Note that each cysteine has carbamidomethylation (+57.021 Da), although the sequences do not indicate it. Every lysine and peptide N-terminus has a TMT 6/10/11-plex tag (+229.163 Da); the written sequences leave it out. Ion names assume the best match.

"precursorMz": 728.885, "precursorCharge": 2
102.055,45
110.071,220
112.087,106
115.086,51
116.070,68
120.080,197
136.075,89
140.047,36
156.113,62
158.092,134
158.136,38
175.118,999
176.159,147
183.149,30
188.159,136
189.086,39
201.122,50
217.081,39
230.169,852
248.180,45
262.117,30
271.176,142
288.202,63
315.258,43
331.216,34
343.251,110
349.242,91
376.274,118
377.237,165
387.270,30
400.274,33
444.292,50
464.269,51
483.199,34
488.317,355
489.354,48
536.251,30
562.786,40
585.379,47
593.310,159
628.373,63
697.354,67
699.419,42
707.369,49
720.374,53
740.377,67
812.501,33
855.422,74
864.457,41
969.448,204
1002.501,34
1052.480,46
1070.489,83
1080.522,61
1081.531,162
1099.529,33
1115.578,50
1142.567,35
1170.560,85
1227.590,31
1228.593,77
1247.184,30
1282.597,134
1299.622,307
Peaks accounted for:
y1 +R 175.118
y2 +L 288.202
y3 +V 387.270
y4 +T 488.317
y7 +FND 864.457
y9 +SE 1080.522
b1 +F 377.237
b2 +S 464.269
b3 +E 593.310
b4 +F 740.377
b6 +ND 969.448
b7 +T 1070.489
y1-NH3 158.092
y2-NH3 271.176
b7-H2O 1052.480
a1 349.242
precursor-NH3^2 720.374
internal SE-CO 189.086
internal TV 201.122
internal SE 217.081
internal FN 262.117
imm(E) 102.055
imm(R-NH3) 112.087
imm(F) 120.080
whole tag 230.169
ID: FSEFNDTVLR (high)
Mods: only the fixed ones
Matched intensity: 59%
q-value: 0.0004
From protein: General transcription factor IIH subunit 3 (NEMVEDRAFT_v1g245039, A7SG25)
Protein positions: 93-102
Protein's organism: Nematostella vectensis
Neutral mass: 1455.755 Da

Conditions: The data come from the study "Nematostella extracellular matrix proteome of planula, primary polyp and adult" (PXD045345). Sample from Nematostella vectensis. Sample details: material: decellularized mesoglea (extracellular matrix). The protease used was trypsin. The mass spectrometer was Q Exactive.